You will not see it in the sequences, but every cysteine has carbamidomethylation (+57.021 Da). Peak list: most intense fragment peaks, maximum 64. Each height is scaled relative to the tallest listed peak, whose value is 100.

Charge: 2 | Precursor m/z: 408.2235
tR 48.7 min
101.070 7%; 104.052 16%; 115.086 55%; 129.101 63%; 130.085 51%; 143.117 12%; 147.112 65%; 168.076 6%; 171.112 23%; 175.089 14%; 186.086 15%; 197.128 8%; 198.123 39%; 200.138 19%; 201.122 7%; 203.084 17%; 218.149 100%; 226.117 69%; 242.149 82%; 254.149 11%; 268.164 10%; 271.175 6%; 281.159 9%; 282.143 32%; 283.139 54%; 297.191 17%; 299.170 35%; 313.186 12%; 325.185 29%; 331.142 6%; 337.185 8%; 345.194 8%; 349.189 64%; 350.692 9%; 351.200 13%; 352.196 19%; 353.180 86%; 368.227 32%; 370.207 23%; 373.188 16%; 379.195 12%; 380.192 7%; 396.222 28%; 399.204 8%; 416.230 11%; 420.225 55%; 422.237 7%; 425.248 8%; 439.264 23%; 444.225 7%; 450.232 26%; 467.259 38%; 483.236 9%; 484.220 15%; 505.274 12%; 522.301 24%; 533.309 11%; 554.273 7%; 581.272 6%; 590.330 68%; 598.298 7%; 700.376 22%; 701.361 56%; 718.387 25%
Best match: PQGLAMAK (0.99)
PTMs: none; Formula: C35H62N10O10S; Precursor error: -5.7 ppm; Backbone bonds with an ion: 7 of 7; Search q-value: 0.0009; Peptide ends: one end was not made by the enzyme
Fragment assignments: 147.112 -> y1, 218.149 -> y2, 349.189 -> y3, 420.225 -> y4, 533.309 -> y5, 590.330 -> y6, 718.387 -> y7, 226.117 -> b2, 283.139 -> b3, 396.222 -> b4, 467.259 -> b5, 598.298 -> b6, 129.101 -> y1-18, 130.085 -> y1-17, 200.138 -> y2-18, 201.122 -> y2-17, 701.361 -> y7-17, 379.195 -> b4-17, 450.232 -> b5-17, 581.272 -> b6-17, 198.123 -> a2, 368.227 -> a4, 439.264 -> a5, 143.117 -> internal-GL-28, 171.112 -> internal-GL, 175.089 -> internal-AM-28, 186.086 -> internal-QG, 203.084 -> internal-AM, 242.149 -> internal-GLA, 299.170 -> internal-QGL, 370.207 -> internal-QGLA, 373.188 -> internal-GLAM, 101.070 -> immonium Q, 104.052 -> immonium M

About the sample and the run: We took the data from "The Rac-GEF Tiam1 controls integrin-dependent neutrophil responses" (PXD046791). The material is from Mus musculus. The study asks how the Rac-GEF Tiam1 controls neutrophil adhesion, migration and effector responses. Proteins binding nucleotide-free GST-Rac1-G15A were pulled down from fMLP-stimulated wild type and Tiam1 knockout mouse neutrophils and identified by mass spectrometry. Conditions of this sample: material: neutrophils; treatment: fMLP; bait GST-Rac1-G15A; extract: GST-Rac1-G15A pull-down, high-pH reversed-phase fractions. Protein cleavage by trypsin. Recorded with HCD fragmentation (instrument: Orbitrap Fusion Lumos).